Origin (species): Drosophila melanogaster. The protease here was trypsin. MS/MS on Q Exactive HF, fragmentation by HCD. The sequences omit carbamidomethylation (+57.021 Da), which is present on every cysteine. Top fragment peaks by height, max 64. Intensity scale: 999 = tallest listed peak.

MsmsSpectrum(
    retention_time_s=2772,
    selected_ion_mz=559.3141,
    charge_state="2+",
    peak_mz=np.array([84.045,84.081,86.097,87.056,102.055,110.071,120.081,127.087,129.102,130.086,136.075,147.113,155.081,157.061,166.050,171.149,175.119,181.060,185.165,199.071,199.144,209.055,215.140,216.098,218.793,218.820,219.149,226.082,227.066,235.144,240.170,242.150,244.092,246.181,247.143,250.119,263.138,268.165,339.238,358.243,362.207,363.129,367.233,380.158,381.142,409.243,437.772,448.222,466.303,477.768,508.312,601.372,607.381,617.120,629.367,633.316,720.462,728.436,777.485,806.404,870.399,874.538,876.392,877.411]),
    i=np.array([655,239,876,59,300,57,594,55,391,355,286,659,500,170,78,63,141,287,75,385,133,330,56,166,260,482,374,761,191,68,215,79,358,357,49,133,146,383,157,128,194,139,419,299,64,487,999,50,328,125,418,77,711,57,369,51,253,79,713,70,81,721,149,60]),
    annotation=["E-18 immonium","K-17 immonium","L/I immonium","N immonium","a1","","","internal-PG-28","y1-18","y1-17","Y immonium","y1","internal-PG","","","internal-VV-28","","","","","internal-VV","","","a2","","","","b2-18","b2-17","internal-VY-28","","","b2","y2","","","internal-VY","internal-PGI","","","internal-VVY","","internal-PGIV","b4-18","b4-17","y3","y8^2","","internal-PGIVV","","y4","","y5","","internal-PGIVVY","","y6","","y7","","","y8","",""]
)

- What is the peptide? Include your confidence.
    ENPGIVVYVK - 0.99

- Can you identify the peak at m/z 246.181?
  At m/z 246.181 the ion is y2, which denotes the last 2 residues (VK), charge 1+.

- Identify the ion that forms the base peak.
  m/z 437.772 = y8^2; the last 8 residues (PGIVVYVK), charge 2+.

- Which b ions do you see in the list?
  b2.

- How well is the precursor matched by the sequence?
  The error is -3.8 ppm relative to the theoretical m/z of 559.3162.